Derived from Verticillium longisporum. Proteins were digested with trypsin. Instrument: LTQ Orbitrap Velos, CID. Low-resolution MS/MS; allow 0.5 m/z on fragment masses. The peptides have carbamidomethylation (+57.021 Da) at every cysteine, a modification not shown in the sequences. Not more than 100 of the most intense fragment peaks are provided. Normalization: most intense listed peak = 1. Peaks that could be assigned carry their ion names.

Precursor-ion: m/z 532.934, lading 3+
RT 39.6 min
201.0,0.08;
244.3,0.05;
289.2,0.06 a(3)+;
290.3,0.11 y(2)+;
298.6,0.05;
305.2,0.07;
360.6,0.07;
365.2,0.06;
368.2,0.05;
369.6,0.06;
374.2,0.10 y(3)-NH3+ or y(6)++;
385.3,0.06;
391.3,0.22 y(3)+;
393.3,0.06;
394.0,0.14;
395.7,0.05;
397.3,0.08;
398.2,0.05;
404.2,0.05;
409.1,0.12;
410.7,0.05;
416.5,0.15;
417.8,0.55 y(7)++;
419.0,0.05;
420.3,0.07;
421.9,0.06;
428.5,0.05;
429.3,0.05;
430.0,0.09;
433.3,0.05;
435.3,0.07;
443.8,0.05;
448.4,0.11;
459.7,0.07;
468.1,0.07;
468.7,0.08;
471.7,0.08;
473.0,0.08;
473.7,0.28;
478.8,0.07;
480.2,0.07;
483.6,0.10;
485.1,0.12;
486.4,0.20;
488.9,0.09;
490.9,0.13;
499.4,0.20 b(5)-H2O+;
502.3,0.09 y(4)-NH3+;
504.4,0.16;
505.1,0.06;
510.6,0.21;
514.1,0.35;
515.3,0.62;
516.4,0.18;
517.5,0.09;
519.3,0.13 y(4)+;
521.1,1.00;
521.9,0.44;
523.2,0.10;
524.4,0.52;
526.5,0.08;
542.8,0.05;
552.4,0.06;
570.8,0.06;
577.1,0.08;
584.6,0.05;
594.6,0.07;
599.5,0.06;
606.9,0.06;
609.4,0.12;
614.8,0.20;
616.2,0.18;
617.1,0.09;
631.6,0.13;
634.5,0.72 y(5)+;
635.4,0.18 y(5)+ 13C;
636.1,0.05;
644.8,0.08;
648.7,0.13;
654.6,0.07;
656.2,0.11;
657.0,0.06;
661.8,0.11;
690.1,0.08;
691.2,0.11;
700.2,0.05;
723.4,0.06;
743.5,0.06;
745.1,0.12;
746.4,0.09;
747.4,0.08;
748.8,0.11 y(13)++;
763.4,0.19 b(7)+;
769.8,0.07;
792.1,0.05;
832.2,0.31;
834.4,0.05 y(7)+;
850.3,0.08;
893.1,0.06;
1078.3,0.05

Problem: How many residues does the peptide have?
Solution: A total of 14 residues.

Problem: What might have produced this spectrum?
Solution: {"TNTVTFVSLDQTDR": "99%"}

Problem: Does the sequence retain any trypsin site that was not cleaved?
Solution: The peptide contains none.

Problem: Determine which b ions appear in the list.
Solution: b7.